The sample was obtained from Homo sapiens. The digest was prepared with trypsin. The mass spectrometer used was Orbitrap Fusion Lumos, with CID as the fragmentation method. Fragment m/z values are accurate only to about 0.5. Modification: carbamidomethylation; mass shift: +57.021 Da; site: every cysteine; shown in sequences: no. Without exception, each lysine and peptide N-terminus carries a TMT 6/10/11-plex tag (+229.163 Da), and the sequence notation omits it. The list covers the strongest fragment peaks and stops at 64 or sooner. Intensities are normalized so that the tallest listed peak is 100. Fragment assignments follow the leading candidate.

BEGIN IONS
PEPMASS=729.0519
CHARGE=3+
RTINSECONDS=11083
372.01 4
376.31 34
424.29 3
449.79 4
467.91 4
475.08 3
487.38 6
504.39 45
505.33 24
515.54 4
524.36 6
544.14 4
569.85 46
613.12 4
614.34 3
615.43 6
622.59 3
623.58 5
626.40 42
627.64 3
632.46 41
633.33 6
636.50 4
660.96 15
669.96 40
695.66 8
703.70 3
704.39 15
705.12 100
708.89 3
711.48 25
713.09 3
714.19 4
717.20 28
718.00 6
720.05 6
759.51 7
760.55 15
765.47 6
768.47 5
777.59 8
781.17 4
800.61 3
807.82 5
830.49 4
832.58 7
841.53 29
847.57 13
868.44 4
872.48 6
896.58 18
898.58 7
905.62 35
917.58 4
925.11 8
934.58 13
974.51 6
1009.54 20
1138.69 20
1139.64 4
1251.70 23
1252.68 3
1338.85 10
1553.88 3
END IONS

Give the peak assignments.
[(376.31, "y1+ +K"), (504.39, "y2+ +Q"), (632.46, "y3+ +Q"), (760.55, "y4+ +Q"), (847.57, "y5+ +S"), (424.29, "y5++"), (934.58, "y6+ +S"), (467.91, "y6++"), (524.36, "y7++ +L"), (765.47, "b4+"), (1009.54, "b6+ +MI"), (1138.69, "b7+ +E"), (569.85, "b7++"), (1251.70, "b8+ +L"), (626.40, "b8++"), (1338.85, "b9+ +S"), (669.96, "b9++"), (1553.88, "b11+ +SQ"), (777.59, "b11++"), (841.53, "b12++ +Q"), (905.62, "b13++ +Q"), (487.38, "y2-NH3+"), (615.43, "y3-NH3+"), (917.58, "y6-NH3+"), (660.96, "b9-H2O++"), (704.39, "b10-H2O++"), (768.47, "b11-H2O++"), (832.58, "b12-H2O++"), (896.58, "b5+ or b13-H2O++"), (633.33, "y3+ M+1"), (1139.64, "b7+ M+1"), (1252.68, "b8+ M+1")]

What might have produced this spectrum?
FMQEMIELSSQQQK (prob. 0.99)